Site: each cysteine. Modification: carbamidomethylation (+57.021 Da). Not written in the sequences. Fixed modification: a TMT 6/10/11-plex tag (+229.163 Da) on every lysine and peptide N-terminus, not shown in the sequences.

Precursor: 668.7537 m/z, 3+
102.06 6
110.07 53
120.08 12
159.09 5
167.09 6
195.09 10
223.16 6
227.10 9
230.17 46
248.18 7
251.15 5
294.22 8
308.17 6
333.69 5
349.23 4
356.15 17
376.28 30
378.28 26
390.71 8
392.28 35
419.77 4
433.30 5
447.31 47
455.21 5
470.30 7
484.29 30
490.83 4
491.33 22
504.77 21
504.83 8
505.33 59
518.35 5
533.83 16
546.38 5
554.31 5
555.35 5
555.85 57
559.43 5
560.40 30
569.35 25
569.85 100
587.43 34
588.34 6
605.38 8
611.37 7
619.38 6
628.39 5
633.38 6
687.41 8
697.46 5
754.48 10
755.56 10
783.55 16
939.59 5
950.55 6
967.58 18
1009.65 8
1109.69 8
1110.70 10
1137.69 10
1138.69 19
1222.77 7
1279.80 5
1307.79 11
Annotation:
y1 +K: 376.28
y2 +A: 447.31
y3 +L: 560.40
y4 +H: 697.46
y4 2+: 349.23
y5 +G: 754.48
y10: 1279.80
b3 +RIE: 628.39
b5 2+ +PL: 419.77
b6 +E: 967.58
b6 2+: 484.29
b7 2+ +V: 533.83
b8 +A: 1137.69
b8 2+: 569.35
b10 +LG: 1307.79
b3-NH3: 611.37
b6-NH3: 950.55
a6: 939.59
a8: 1109.69
internal LGH: 308.17
immonium E: 102.06
immonium H: 110.07
cleaved tag: 230.17
a8 isotope: 1110.70
Peptide: RIEPLEVALGHLAK [99%]
Modifications: only the fixed ones
Calculated monoisotopic mass: 2003.2297 Da
Precursor mass error: +4.8 ppm
Bond coverage: 11 of 13
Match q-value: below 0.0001
Neutral mass: 2003.239 Da
Order taken from the database: R1-E3

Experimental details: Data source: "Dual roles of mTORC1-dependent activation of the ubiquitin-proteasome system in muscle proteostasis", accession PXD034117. Biological source: Mus musculus. Proteomics of mouse muscle with chronic mTORC1 stimulation through muscle-specific Tsc1 deletion, with or without PKB/Akt stimulation, compared with controls. The study tests how mTORC1 drives ubiquitin-proteasome system stimulation and muscle atrophy. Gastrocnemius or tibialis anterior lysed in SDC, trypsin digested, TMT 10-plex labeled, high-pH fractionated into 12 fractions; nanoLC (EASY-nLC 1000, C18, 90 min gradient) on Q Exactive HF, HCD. The sample: material: skeletal muscle. Digestion protease: trypsin. What were the spectra measured on? Q Exactive HF.